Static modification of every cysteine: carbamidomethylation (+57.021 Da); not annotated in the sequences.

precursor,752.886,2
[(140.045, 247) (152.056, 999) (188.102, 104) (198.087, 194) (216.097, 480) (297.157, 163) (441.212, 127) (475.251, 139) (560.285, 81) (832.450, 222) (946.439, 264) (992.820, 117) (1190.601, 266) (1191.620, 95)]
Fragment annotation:
188.102	a2
198.087	b2-H2O
216.097	b2
297.157	b3-H2O
475.251	y4
832.450	y7
1190.601	y11
Peptide: NTVGEATPFLAEQK - strong
Mods: none
Formula: C66H105N17O23
Explained intensity: 45%
Bonds covered: 4 of 13
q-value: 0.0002

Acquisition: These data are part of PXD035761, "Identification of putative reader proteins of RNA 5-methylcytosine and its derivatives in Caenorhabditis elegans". Sampled organism(s): Caenorhabditis elegans. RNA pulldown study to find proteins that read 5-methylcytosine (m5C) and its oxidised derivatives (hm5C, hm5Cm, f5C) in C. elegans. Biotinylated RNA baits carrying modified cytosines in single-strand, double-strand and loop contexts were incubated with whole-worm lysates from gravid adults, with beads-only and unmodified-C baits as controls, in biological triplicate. The sample: material: whole worm lysate, RNA bait pulldown; time: gravid adult; medium: NGM plates with E. coli HB101. Proteins were proteolysed with trypsin. Acquired on Q Exactive. Charge deconvolution was applied to those fragments whose charge was readable.